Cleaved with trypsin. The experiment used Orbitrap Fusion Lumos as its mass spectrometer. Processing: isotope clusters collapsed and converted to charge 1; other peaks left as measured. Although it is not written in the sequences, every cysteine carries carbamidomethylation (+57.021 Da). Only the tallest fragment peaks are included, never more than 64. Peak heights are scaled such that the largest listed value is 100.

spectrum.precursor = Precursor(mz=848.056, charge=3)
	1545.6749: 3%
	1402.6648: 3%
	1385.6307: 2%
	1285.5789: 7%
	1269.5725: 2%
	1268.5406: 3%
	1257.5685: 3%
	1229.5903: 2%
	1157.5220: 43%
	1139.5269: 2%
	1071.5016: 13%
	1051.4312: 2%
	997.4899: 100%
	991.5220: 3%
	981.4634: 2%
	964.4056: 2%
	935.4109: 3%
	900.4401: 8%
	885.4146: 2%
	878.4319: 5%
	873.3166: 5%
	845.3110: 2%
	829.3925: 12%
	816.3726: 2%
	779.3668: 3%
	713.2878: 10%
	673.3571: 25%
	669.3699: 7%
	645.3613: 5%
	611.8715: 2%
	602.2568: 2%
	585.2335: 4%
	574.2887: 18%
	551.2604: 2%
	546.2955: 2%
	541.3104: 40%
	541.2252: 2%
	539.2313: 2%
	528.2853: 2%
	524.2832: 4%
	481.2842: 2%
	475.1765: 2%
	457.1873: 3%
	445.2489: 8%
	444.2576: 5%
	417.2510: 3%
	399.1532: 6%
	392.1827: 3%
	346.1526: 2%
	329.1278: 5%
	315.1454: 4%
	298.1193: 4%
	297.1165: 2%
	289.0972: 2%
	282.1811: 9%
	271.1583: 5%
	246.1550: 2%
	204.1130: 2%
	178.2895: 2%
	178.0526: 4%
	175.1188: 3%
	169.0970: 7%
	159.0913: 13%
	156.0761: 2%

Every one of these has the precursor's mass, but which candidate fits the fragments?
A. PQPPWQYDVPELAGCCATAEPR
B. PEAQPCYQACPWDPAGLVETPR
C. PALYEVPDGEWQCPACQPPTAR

Option C.

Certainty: almost certain, 99%
Ions assigned: 159.0913 imm. W | 169.0970 b2 | 175.1188 y1 | 246.1550 y2 | 271.1583 y5(2+) | 282.1811 b3 | 289.0972 QC internal | 315.1454 WQ internal | 329.1278 CPA internal | 392.1827 YEV internal | 399.1532 PDGE internal | 417.2510 a4 | 444.2576 y4 | 445.2489 b4 | 457.1873 QCPA internal | 475.1765 WQC internal | 524.2832 y5-NH3 | 541.3104 y5 | 546.2955 a5 | 574.2887 b5 | 585.2335 PDGEW internal | 645.3613 a6 | 669.3699 y6 | 673.3571 b6 | 713.2878 PDGEWQ internal | 829.3925 y7 | 900.4401 y8 | 935.4109 y16(2+) | 997.4899 y9 | 1071.5016 b10 | 1139.5269 y10-H2O | 1157.5220 y10 | 1229.5903 a11 | 1257.5685 b11 | 1268.5406 y11-NH3 | 1285.5789 y11 | 1385.6307 b12 | 1545.6749 b13